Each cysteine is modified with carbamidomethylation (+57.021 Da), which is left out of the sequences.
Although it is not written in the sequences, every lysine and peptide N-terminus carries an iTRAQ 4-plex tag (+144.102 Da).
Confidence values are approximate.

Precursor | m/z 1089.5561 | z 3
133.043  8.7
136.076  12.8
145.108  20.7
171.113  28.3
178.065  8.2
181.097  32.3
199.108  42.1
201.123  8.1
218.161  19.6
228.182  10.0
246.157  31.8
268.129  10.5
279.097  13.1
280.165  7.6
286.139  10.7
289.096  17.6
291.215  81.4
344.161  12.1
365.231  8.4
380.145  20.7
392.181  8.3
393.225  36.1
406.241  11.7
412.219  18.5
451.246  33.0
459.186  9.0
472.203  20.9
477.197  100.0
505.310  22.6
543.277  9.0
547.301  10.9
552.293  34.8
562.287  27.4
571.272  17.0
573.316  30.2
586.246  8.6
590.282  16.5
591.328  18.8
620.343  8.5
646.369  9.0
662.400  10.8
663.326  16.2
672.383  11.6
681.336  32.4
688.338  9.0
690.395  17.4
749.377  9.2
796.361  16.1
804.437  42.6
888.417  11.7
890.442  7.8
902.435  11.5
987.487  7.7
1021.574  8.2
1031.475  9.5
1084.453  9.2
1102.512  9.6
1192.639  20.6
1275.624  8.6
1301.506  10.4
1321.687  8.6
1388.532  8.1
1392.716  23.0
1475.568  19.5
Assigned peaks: y1 291.215, y2 406.241, y3 505.310, y4 620.343, y5 749.377, y6 1021.574, y8 1192.639, y9 1321.687, y10 1392.716, y13^2+ 890.442, b1 246.157, b2 393.225, b4 591.328, b5 690.395, b6 804.437, b11 1275.624, b4-H2O 573.316, b5-H2O 672.383, a1 218.161, a2 365.231, a5 662.400, internal PST-H2O 268.129, internal PST 286.139, internal PTVN 412.219, internal PSTGE 472.203, internal PSTGEV 571.272, immonium C(cam) 133.043, cleaved tag 145.108
Top hit: TFPTVNPSTGEVICQVAEGNKEDVDK (0.99)
Chemical formula: C132[13C]9H228N35[15N]3O48S
Theoretical neutral mass: 3265.6502 Da
Precursor error: -1.1 ppm
Matched intensity: 46%
Cleavages seen: 16 of 25
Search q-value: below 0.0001
Precursor neutral mass: 3265.646 Da
Residues whose order the peaks leave open: P3-T4, P7-E11, V12-I13, C14-V16, G19-N20

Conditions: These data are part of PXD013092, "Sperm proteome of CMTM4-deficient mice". Organism: Mus musculus. The protease here was trypsin. Data were collected on Q Exactive.